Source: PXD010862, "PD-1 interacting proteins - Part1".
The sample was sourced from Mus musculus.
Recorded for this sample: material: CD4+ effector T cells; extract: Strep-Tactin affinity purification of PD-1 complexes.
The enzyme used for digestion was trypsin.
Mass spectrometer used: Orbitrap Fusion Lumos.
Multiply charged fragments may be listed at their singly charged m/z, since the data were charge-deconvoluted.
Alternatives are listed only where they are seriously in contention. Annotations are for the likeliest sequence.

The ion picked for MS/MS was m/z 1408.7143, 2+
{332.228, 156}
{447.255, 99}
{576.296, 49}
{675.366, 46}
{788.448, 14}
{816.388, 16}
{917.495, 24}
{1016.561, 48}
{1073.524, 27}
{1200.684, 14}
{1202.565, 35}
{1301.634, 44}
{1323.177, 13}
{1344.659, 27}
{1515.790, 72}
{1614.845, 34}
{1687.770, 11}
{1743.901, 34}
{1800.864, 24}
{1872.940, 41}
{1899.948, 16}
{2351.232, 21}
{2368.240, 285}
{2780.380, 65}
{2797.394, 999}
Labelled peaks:
* 332.23 = y3
* 447.26 = y4
* 576.30 = y5
* 675.37 = y6
* 788.45 = y7
* 917.50 = y8
* 1016.56 = y9
* 1200.68 = y11
* 1515.79 = y14
* 1614.85 = y15
* 1743.90 = y16
* 1872.94 = y17
* 1323.18 = y24^2
* 816.39 = b8
* 1073.52 = b10
* 1202.57 = b11
* 1301.63 = b12
* 1687.77 = b16
* 1800.86 = b17
* 1899.95 = b18
* 2351.23 = y22-H2O
Sequences that fit:
#1 NGFEPASLKEEVGEEAIVELVEN[Deamidated]GKK - 98%
Modifications: deamidation on N23
Elemental formula: C123H198N30O45
Precursor error: +0.5 ppm
Explained intensity: 38%
Backbone bonds with an ion: 15 of 25
Protein match: Myosin-9 (Myh9, Q8VDD5)
Position in protein: 39-64
Species: Mus musculus